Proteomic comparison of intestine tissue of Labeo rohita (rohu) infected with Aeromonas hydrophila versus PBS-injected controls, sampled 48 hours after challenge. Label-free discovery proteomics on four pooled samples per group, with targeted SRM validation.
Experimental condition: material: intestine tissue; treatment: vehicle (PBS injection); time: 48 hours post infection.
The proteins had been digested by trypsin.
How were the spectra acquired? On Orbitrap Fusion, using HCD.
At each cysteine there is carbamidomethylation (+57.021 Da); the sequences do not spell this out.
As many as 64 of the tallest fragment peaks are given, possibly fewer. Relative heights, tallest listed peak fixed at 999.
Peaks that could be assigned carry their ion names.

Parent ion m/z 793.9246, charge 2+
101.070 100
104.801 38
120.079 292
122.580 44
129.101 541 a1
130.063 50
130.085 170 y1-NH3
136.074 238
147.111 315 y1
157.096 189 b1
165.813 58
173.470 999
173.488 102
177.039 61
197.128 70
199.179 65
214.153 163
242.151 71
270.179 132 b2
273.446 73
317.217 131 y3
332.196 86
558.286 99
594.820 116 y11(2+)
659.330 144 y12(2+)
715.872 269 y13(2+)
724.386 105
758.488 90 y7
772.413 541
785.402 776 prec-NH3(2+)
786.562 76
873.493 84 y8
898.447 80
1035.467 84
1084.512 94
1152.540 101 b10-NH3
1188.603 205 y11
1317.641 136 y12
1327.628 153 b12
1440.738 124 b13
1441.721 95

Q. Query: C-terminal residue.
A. Lysine, written K.

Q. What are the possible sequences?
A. [Carbamyl]-LLEGEEDRLATGIK (fairly confident, 85%); alternatively anything else (doubtful, 15%)

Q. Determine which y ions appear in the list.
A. y1, y3, y7, y8, y11, y12 and y13.

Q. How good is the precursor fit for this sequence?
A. The mass error is +2.2 ppm, as the calculated m/z is 793.9229.

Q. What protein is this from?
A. Keratin, type II cytoskeletal 8 (H4Q32_015947, A0ABQ8LGT7), residues 473 to 486; number of other genes with the same peptide: 1.

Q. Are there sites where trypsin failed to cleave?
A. Missed sites: 1, after R8.